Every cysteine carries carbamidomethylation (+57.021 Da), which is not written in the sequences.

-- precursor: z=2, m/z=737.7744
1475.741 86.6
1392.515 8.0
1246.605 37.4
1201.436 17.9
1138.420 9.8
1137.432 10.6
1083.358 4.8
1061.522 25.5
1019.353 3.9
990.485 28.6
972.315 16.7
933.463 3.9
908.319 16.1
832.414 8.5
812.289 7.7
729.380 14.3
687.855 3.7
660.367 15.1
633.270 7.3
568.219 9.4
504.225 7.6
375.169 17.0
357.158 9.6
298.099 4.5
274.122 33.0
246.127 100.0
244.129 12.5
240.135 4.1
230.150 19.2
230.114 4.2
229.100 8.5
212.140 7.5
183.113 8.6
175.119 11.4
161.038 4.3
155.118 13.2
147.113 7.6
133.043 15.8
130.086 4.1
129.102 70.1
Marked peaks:
ion	m/z
y1-H2O+	129.102
y1-NH3+	130.086
a1+	133.043
y1+	147.113
y2-CH4SO+	230.150
a2+	246.127
b2+	274.122
b3-H2O+	357.158
b3+	375.169
y5-CH4SO+	504.225
y5+	568.219
y7+	812.289
y8-CH4SO+	908.319
y8+	972.315
y9-NH3+	1083.358
y10-CH4SO+	1137.432
y10+	1201.436
Matches:
* CLTQCDEGGCM[Oxidation]K (prob. 99%)
Modified residues: oxidation on M11
Monoisotopic mass: 1473.5357 Da
Backbone bonds with an ion: 6 of 11
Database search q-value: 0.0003
Species: Nematostella vectensis
Measured neutral mass: 1473.534 Da
Order taken from the database: C1-L2, D6-E7, G8-M11

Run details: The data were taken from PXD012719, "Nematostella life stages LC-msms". Species of origin: Nematostella vectensis. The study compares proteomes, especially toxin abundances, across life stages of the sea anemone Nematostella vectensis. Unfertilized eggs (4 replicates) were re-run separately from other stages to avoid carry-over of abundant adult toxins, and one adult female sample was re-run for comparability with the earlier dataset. Protein cleavage by trypsin. Instrument for these spectra: Q Exactive. Note that fragments of known charge are reported as if singly charged.